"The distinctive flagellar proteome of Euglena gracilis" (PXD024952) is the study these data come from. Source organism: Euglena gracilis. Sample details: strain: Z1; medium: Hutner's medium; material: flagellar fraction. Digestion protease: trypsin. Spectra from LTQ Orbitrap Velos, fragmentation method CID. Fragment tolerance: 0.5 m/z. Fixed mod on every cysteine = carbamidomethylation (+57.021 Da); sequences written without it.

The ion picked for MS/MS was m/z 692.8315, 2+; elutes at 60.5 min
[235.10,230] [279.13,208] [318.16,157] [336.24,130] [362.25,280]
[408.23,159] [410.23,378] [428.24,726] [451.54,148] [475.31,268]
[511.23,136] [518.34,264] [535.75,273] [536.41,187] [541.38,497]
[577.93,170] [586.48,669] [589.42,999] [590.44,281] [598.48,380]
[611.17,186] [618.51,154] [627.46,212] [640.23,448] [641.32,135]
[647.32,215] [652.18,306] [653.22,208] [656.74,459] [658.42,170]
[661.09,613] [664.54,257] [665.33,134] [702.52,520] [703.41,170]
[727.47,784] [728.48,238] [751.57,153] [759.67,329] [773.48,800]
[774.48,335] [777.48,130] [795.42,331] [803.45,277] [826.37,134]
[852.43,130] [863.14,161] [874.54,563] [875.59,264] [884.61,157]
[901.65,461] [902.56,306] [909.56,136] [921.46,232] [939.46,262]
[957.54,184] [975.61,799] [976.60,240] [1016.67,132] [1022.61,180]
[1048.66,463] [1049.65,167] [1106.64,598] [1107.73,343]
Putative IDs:
1. M(ox)MMTFSVIPSPK	45%
2. MM(ox)MTFSVIPSPK	40%
Neutral mass: 1383.648 Da
Peak assignments (best match): 975.61 y9; 727.47 y7; 428.24 y4; 1106.64 y10; 874.54 y8; 541.38 y5; 640.23 b5-H2O; 410.23 b3; 1107.73 y10 M+1; 875.59 y8 M+1; 939.46 b8-H2O; 976.60 y9 M+1; 728.48 y7 M+1; 279.13 b2; 957.54 b8 or y9-H2O; 658.42 b5; 511.23 b4; 641.32 b5-H2O M+1; 826.37 b7-H2O